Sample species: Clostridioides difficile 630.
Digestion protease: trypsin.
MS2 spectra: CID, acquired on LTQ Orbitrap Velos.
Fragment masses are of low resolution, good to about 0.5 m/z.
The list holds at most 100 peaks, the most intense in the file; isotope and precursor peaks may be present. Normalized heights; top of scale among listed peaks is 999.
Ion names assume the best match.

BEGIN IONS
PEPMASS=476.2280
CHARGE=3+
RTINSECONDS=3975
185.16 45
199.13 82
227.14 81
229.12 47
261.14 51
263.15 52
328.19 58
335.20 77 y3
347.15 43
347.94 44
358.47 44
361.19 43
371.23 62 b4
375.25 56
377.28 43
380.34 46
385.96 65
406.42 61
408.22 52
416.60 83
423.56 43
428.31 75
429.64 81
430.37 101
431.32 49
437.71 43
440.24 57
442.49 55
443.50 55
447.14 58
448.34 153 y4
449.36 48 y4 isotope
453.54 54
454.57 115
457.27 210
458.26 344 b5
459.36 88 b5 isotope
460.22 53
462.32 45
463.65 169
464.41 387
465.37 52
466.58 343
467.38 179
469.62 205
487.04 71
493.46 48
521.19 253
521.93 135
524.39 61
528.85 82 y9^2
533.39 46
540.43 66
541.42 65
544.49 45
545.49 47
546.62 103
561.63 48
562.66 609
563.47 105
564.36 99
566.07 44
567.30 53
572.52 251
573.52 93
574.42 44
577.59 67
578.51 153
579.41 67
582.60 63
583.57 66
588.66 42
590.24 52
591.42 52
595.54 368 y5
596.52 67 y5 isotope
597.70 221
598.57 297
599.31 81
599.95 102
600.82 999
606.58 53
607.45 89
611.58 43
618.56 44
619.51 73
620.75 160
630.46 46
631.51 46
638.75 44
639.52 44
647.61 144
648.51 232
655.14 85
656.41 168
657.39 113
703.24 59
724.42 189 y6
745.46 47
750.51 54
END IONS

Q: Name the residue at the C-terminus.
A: That is lysine (K).

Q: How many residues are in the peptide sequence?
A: Number of residues: 13.

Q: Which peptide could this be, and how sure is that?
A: ADIASNMEFLGMK
Reliability: 99%

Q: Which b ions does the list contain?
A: b4 and b5.

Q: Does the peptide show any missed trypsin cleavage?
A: Zero missed sites.